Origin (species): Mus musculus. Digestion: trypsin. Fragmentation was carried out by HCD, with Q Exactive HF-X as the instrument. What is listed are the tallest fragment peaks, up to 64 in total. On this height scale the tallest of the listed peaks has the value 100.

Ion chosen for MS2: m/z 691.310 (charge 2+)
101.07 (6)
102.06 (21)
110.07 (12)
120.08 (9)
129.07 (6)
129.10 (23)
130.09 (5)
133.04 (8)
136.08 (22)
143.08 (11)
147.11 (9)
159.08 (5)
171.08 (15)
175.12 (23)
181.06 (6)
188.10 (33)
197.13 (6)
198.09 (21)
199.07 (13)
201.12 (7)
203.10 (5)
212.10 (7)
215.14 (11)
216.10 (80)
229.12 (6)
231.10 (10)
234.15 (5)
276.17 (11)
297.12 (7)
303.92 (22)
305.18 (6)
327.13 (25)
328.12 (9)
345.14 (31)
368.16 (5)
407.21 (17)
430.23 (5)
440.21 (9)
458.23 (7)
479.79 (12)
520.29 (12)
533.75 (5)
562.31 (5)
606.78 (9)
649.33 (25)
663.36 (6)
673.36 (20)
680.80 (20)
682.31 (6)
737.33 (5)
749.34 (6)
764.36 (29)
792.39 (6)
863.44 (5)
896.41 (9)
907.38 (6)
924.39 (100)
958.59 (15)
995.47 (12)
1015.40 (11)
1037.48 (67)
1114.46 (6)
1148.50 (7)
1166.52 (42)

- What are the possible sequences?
  NTEIC[+57.0215]DELMTR (0.99)

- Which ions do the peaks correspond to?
  y1+ +R (175.12), y2+ +T (276.17), y3+ +M (407.21), y4+ +L (520.29), y5+ +E (649.33), y6+ +D (764.36), y7+ +C[+57.0215] (924.39), y8+ +I (1037.48), y9+ +E (1166.52), b2+ +NT (216.10), b3+ +E (345.14), b4+ +I (458.23), b2-H2O+ (198.09), b2-NH3+ (199.07), b3-H2O+ (327.13), b3-NH3+ (328.12), b4-H2O+ (440.21), a2+ (188.10), a4+ (430.23), int. TE-CO (203.10), int. TE (231.10), E immonium (102.06), C(cam) immonium (133.04)

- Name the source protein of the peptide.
  5-aminolevulinate synthase, non-specific, mitochondrial (Alas1, Q8VC19), residues 542 to 552.

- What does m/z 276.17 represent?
  Ion: y2+. m/z: 276.17. Corresponds to the last 2 residues (TR), charge 1+.